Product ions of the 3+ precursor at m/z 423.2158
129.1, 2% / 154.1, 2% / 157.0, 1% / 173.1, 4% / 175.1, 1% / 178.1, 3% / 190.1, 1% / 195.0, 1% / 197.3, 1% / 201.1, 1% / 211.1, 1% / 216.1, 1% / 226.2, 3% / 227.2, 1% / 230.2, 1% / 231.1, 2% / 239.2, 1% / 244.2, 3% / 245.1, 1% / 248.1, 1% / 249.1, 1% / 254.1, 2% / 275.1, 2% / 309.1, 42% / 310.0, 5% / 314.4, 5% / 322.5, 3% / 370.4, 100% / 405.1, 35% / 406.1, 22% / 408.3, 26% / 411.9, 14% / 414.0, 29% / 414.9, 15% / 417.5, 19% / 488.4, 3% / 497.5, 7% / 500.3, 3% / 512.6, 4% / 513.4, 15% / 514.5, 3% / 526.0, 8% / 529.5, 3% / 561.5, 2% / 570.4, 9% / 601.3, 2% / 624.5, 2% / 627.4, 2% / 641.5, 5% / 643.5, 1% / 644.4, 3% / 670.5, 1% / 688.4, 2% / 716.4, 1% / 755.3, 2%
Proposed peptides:
* (cam)-C(cam)GHTNQLRPK	0.90
Mods: carbamidomethylation on the N-terminus and carbamidomethylation on C1 | Calculated monoisotopic mass: 1266.6251 Da | Precursor mass error: +0.3 ppm | Share of listed intensity explained: 17% | Bonds covered: 6 of 9 | Protein: Ubiquitin-ribosomal protein eL40A fusion protein (RPL40A, P0CH08)
Marked peaks: 244.2 y2 +PK, 513.4 y4 +LR, 641.5 y5 +Q, 497.5 y8++ +HTN, 526.0 y9++ +G, 275.1 b2 +(cam)-C(cam)G, 627.4 b5 +HTN, 314.4 b5++, 561.5 b9++, 129.1 y1-H2O, 226.2 y2-H2O, 417.5 p-H2O+++, 514.5 y4 iso1

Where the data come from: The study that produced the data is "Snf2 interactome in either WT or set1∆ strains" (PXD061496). The biological source of the sample is Saccharomyces cerevisiae. The sample: material: Snf2-GFP affinity purification; extract: GFP nanobody pull-down, in-gel trypsin digest. Proteins were proteolysed with trypsin. Note that the instrument was Orbitrap Fusion. Fragment m/z values are accurate only to about 0.5.